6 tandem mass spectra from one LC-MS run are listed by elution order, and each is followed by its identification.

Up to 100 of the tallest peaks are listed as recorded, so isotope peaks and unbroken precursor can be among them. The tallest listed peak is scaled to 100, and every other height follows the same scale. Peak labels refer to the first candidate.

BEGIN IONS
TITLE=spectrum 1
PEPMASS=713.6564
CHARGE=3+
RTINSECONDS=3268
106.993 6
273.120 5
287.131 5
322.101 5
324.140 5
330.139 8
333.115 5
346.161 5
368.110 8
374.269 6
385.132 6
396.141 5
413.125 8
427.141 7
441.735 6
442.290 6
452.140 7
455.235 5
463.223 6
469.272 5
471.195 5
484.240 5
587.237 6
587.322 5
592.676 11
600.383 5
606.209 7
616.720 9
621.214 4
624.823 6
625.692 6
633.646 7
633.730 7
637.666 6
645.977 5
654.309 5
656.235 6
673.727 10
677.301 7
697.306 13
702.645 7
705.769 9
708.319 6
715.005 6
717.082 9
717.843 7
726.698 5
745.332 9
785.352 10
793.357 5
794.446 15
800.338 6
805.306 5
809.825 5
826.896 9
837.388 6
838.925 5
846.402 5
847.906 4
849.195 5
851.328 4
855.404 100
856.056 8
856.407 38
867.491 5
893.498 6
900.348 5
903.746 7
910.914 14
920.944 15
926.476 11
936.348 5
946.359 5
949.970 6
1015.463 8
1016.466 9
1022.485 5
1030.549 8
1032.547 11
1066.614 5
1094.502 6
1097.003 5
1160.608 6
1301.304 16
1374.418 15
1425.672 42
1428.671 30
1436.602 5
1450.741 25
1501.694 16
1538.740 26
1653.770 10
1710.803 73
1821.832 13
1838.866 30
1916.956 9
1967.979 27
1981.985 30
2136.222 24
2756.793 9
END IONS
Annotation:
- 374.269: y3+ +VKK
- 794.446: y7+
- 893.498: y8+ +V
- 1030.549: y9+ +H
- 1450.741: y13+
- 826.896: y15++ +DS
- 855.404: y16++ +G
- 1838.866: y17+ +E
- 846.402: y16-H2O++
- 1821.832: y17-NH3+
- 910.914: y17-H2O++
- 413.125: b4-NH3+
- 809.825: b16-H2O++
- 273.120: a3+
- 471.195: int GFEH
Best candidate: GNEEGDSSGFEHVFSGEVKK - very likely
PTMs: none
Formula: C91H135N25O35
Mass error: -3.7 ppm

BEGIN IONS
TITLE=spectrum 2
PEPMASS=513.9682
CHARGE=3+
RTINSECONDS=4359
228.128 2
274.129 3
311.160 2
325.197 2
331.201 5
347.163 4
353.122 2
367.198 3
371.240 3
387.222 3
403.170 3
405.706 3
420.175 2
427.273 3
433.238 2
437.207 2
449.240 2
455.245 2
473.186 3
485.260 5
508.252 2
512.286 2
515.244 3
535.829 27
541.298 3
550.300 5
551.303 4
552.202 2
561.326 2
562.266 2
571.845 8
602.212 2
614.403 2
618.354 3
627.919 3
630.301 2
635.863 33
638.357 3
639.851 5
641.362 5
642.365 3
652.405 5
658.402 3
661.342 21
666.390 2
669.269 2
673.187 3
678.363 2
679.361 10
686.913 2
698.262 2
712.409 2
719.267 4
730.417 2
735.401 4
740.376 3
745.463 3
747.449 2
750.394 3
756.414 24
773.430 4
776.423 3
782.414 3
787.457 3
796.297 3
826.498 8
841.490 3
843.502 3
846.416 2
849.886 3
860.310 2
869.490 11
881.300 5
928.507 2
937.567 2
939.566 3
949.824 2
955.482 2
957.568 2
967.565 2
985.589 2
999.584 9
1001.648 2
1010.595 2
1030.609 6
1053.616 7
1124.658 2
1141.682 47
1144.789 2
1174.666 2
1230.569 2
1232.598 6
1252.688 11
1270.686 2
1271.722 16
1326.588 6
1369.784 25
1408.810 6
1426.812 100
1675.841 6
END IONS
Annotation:
- 773.430: y6+
- 387.222: y6++
- 535.829: y9++ +ALI
- 1141.682: y10+ +A
- 635.863: y11++ +E
- 1369.784: y12+ +V
- 1426.812: y13+ +G
- 541.298: b6+
- 427.273: y3-NH3+
- 756.414: y6-NH3+
- 869.490: y7-NH3+
- 1053.616: y9-NH3+
- 1124.658: y10-NH3+
- 1408.810: y13-H2O+
Best candidate: LGVEAALINTNLRR - near certain
PTMs: none
Formula: C66H118N22O20
Mass error: -4.2 ppm

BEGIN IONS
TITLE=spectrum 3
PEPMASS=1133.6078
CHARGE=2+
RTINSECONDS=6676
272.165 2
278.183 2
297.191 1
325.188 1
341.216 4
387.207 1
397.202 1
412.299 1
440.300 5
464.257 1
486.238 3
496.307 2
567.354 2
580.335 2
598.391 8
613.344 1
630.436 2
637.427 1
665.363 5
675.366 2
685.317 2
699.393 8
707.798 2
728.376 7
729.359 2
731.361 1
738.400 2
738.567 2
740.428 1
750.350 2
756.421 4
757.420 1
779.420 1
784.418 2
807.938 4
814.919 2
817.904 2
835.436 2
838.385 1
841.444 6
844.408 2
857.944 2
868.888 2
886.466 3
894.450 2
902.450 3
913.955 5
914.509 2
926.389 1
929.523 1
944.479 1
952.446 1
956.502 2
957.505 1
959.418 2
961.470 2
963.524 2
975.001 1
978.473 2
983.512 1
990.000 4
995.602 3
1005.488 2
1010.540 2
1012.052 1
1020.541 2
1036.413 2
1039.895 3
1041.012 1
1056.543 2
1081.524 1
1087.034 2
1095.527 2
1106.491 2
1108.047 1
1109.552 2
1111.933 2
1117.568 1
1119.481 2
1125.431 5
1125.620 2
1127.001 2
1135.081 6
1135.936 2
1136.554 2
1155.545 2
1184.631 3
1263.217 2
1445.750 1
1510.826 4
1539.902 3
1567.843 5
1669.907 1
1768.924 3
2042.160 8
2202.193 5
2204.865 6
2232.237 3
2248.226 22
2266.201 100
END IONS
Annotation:
- 613.344: y5+
- 728.376: y6+ +D
- 841.444: y7+ +L
- 1510.826: y13+
- 1567.843: y14+ +G
- 784.418: y14++
- 963.524: y18++
- 341.216: b3+ +NIL
- 699.393: b7+
- 756.421: b8+ +G
- 1184.631: b12+
- 580.335: b6-H2O+
- 738.400: b8-H2O+
- 757.420: b8+ isotope
Best candidate: NILVGTTGPIM(+15.99)AQLLDNNLPR - very likely
PTMs: oxidation on M11
Formula: C98H168N28O31S
Mass error: -6.2 ppm

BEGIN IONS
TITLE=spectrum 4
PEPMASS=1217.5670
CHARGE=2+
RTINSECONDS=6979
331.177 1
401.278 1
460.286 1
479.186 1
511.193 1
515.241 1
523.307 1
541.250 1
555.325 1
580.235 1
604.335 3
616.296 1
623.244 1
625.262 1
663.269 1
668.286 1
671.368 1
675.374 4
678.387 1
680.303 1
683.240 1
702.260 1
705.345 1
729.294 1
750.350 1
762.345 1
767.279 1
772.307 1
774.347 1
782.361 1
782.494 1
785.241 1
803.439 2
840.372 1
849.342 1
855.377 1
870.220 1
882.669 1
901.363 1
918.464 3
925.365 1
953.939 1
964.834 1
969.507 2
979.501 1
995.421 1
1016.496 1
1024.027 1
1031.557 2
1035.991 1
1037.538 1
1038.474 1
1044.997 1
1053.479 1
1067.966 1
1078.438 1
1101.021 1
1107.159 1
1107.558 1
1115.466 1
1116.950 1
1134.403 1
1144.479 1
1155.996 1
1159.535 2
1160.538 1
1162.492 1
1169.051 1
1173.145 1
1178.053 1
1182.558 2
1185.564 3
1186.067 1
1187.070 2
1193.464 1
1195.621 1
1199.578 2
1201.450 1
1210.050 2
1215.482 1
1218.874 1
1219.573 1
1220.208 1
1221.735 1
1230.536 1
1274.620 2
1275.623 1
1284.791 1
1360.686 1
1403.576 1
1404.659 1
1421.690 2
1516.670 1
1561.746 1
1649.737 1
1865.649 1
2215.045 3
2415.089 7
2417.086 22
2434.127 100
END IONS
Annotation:
- 460.286: y4+
- 604.335: y6+ +GS
- 675.374: y7+ +A
- 803.439: y8+ +Q
- 918.464: y9+ +D
- 1031.557: y10+ +L
- 1274.620: y12+ +NE
- 1421.690: y13+ +F
- 625.262: b5+
- 772.307: b6+ +M(+15.99)
- 1403.576: b11+
- 1516.670: b12+ +L
- 1404.659: y13-NH3+
- 953.939: y17-NH3++
- 995.421: b8-H2O+
- 1185.564: p-CH4SO++
- 2434.127: p+
- 1186.067: p-CH4SO++ isotope
- 1275.623: y12+ isotope
Best candidate: AFEYNM(+15.99)QIFNELDQAGSTLAR - very likely
PTMs: oxidation on M6
Formula: C106H160N28O36S
Mass error: -3.1 ppm

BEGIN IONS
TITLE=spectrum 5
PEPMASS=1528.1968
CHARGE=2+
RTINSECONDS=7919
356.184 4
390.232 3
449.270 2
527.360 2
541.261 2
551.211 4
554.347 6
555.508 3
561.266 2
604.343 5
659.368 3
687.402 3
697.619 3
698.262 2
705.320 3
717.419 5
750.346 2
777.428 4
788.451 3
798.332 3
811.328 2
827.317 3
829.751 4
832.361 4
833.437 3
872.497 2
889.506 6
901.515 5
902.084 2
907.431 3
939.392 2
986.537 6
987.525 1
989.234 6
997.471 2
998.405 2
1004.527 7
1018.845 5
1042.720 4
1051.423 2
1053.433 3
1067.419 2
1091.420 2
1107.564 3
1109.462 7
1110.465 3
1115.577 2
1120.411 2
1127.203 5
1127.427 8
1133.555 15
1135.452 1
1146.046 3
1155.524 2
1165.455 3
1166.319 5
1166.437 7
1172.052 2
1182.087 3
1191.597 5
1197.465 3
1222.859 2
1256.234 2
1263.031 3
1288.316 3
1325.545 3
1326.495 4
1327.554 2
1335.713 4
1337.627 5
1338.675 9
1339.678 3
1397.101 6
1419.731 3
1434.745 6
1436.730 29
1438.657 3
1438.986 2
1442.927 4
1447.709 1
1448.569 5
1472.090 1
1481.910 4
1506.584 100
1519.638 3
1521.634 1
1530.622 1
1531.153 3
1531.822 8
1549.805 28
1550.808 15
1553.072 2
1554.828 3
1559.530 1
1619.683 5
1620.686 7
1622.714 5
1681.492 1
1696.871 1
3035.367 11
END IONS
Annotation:
- 1051.423: y8+
- 1165.455: y10+ +GG
- 1506.584: y13+ +PDE
- 1619.683: y14+ +I
- 554.347: b5+
- 717.419: b6+ +Y
- 788.451: b7+ +A
- 889.506: b8+ +T
- 1004.527: b9+ +D
- 1133.555: b10+ +E
- 1436.730: b13+ +GFV
- 1549.805: b14+ +I
- 1091.420: y9-NH3+
- 986.537: b9-H2O+
- 1115.577: b10-H2O+
- 1531.822: b14-H2O+
- 1550.808: b14+ isotope
- 1620.686: y14+ isotope
Best candidate: IVDILYATDEGFVIPDEGGPQEEQEEY - very likely
PTMs: none
Formula: C136H199N29O51
Mass error: -2.6 ppm

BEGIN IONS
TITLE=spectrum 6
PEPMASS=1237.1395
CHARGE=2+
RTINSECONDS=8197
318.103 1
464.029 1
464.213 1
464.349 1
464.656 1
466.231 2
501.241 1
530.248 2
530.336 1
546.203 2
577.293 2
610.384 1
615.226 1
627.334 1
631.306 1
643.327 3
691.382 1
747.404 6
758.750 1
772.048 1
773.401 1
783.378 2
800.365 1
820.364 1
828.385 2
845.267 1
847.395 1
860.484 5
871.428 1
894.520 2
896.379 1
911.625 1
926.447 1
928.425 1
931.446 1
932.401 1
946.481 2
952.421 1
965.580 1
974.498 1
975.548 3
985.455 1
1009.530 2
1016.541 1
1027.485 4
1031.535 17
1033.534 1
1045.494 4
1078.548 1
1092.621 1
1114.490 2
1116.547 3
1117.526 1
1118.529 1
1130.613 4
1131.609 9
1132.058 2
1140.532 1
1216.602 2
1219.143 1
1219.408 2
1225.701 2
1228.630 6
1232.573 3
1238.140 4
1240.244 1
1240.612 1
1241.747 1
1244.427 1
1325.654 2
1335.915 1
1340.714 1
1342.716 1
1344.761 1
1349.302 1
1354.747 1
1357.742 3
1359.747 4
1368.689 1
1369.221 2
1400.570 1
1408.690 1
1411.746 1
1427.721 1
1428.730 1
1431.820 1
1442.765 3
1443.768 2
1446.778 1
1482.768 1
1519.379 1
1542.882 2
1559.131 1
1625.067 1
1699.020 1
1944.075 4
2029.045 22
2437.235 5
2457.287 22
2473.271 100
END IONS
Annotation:
- 577.293: y6+
- 747.404: y8+ +GI
- 860.484: y9+ +L
- 1031.535: y11+ +GN
- 1130.613: y12+ +V
- 1357.742: y14+ +NL
- 1944.075: y20+
- 530.248: b5+
- 643.327: b6+ +L
- 1045.494: b10+
- 1116.547: b11+ +A
- 1442.765: b14+ +NLV
- 1225.701: y13-H2O+
- 1340.714: y14-NH3+
- 1411.746: y15-NH3+
- 1078.548: y22-H2O++
- 1027.485: b10-H2O+
- 1325.654: b13-H2O+
- 1228.630: p-NH3++
- 2473.271: p+
- 1443.768: b14+ isotope
Best candidate: LVSDDLDSSLANLVGNLGIGNGTTK - very likely
PTMs: none
Formula: C104H177N29O40
Mass error: -2.6 ppm

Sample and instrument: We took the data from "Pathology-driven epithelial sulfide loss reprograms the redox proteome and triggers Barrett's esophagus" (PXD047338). The sample analysed here came from Homo sapiens. The sample: material: esophageal biopsy. The peptides come from proteins digested with trypsin. Acquisition was done on timsTOF Pro 2.